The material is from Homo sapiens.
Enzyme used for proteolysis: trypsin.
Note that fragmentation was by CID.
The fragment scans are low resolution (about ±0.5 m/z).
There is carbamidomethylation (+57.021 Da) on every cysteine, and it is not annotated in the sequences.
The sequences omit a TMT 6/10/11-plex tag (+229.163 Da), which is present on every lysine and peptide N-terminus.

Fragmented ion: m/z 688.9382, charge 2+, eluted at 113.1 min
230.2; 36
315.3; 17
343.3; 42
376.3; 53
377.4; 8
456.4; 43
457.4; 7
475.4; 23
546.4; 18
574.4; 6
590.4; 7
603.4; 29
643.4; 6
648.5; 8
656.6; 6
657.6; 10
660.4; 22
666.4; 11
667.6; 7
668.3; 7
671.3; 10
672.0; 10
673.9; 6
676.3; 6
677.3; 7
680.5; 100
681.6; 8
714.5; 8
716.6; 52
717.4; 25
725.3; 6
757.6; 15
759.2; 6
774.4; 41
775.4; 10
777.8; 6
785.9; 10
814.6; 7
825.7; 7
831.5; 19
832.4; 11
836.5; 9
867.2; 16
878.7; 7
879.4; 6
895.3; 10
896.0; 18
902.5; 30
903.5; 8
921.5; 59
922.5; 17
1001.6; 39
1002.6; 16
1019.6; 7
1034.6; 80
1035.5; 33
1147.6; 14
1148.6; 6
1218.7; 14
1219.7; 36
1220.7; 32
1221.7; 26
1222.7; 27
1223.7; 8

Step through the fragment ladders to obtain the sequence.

At charge 2+, a precursor m/z of 688.9382 gives a neutral mass of 1375.862 Da.

y series (read from the C-terminus; start 19.018, water plus a proton):
y1 376.3: +357.3 = K(+229.16)
y2 475.4: +99.1 = V
y3 546.4: +71.0 = A
y4 660.4: +114.0 = N
y5 774.4: +114.0 = N
y6 921.5: +147.1 = F
y7 1034.6: +113.1 = L/I
From the end of the y ladder to the whole peptide (MH+): 342.3 = L/I with the terminal +229.16

In the b series, reading runs from the N-terminus and begins at a proton (1.007):
b1 343.3: +342.3 = L/I with the terminal +229.16
b2 456.4: +113.1 = L/I
b3 603.4: +147.0 = F
b4 717.4: +114.0 = N
b5 831.5: +114.1 = N
b6 902.5: +71.0 = A
b7 1001.6: +99.1 = V
Delta mass, final b ion to full peptide (MH+ minus water): 357.3 = K(+229.16)

Spectrum assigned to ILFNNAVK (calc. 1375.859 Da). Note that the steps do not separate L from I.

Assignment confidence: 0.99
Peak annotations: 315.3 -> a1, 343.3 -> b1, 376.3 -> y1, 377.4 -> y1 13C, 456.4 -> b2, 475.4 -> y2, 546.4 -> y3, 603.4 -> b3, 643.4 -> y4-NH3, 660.4 -> y4, 717.4 -> b4, 774.4 -> y5, 775.4 -> y5 13C, 814.6 -> b5-NH3, 831.5 -> b5, 832.4 -> b5 13C, 902.5 -> b6, 903.5 -> b6 13C, 921.5 -> y6, 922.5 -> y6 13C, 1001.6 -> b7, 1002.6 -> b7 13C, 1034.6 -> y7, 1035.5 -> y7 13C